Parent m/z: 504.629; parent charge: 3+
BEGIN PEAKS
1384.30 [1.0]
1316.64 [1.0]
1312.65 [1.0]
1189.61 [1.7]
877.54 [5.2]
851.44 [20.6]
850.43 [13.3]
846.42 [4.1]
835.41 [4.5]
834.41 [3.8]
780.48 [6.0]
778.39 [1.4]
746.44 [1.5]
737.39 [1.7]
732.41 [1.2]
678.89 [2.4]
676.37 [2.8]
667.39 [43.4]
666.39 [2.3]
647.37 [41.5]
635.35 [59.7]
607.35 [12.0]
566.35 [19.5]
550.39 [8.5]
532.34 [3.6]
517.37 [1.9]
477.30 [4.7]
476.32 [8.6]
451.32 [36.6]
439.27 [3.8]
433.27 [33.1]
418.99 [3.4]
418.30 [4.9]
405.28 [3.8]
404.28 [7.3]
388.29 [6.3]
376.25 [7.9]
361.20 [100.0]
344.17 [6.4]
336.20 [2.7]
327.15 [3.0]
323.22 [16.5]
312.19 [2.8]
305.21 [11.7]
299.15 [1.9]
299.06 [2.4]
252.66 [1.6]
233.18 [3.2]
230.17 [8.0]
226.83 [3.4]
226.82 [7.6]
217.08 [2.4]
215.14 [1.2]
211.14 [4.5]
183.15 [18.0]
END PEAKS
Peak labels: 305.21 = tag ion; 312.19 = PIT internal; 405.28 = a1; 433.27 = b1; 439.27 = y5(2+); 451.32 = y1; 476.32 = a2; 566.35 = y2; 607.35 = a3; 635.35 = b3; 667.39 = y3; 732.41 = b4; 780.48 = y4; 877.54 = y5
Best candidate: (+304.21)-QAMPITDK(+304.21)
ID confidence: almost certain
Mods: a TMTpro tag on the N-terminus and a TMTpro tag on K8
Precursor neutral mass: 1510.865 Da
Residues the ladder does not order: A2-M3

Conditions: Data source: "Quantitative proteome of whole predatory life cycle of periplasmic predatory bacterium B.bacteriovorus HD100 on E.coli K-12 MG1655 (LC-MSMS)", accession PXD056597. This one is from Bdellovibrio bacteriovorus HD100. Proteins were cut into peptides with trypsin. MS/MS acquired on Orbitrap Fusion Lumos.